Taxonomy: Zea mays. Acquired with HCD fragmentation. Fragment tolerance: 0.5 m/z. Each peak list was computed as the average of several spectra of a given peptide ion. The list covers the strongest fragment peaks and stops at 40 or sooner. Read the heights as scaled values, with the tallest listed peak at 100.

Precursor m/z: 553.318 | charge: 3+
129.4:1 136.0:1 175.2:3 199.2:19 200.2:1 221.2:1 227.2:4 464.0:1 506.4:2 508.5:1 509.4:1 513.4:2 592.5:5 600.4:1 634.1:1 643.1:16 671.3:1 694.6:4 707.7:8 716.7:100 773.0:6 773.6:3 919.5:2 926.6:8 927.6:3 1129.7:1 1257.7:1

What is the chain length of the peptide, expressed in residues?
The peptide has 15 residues.

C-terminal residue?
Arginine, symbol R.

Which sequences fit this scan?
LIFTTRPGTASPIQR
Estimated probability: 0.99

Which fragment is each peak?
y1	175.2
a2	199.2
b2	227.2
y4	513.4
y11(2+)	592.5
y5	600.4
y12(2+)	643.1
y13-18(2+)	707.7
y13(2+)	716.7
y14(2+)	773.0
y9	926.6
y9 isotope	927.6

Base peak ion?
At m/z 716.7: y13(2+), corresponding to the last 13 residues (FTTRPGTASPIQR), charge 2+.